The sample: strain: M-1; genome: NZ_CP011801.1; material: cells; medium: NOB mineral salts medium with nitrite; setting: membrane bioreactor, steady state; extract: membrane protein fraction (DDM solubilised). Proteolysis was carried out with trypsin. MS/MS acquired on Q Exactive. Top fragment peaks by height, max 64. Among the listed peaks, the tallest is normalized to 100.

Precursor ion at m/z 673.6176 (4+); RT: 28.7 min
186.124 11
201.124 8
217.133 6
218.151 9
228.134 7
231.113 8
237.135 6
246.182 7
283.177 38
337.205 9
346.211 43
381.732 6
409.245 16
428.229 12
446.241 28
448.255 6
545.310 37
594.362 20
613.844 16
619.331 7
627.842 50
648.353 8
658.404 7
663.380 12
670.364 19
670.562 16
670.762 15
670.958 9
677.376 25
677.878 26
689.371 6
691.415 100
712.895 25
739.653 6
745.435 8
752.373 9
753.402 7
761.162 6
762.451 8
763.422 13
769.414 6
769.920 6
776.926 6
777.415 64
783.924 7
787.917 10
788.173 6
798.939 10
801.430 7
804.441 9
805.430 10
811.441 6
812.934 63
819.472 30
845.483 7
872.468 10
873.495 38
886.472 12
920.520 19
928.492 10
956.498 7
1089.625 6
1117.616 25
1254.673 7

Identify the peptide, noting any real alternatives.
IQRFLSQPFHVAEAFTGAPGKYVK
Confidence: 0.99
Other possibilities: none found

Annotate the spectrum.
* 186.124 = internal GK
* 201.124 = internal LS
* 237.135 = internal HV
* 246.182 = y2
* 283.177 = internal PGK
* 346.211 = y6^2
* 381.732 = y7^2
* 409.245 = y3
* 446.241 = internal PGKY
* 448.255 = internal GKYV
* 545.310 = internal PGKYV
* 594.362 = y5
* 619.331 = b10-17^2
* 627.842 = b10^2
* 658.404 = b5
* 677.376 = b11^2
* 677.878 = b11^2+i
* 691.415 = y6
* 712.895 = b12^2
* 745.435 = b6
* 762.451 = y7
* 777.415 = b13^2
* 787.917 = y15^2
* 812.934 = b14^2
* 819.472 = y8
* 873.495 = b7
* 886.472 = b15^2
* 920.520 = y9
* 956.498 = b17-18^2
* 1089.625 = a9
* 1117.616 = b9
* 1254.673 = b10

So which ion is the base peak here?
You are looking at y6 at m/z 691.415, which corresponds to the last 6 residues (PGKYVK), charge 1+.

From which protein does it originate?
ATP synthase subunit beta (atpD, A0A0K2G7Z8), residues 413 to 436.

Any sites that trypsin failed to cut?
After R3 and K21; 2 in total.

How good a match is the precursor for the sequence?
The computed m/z is 673.6156; the error is therefore +3.0 ppm.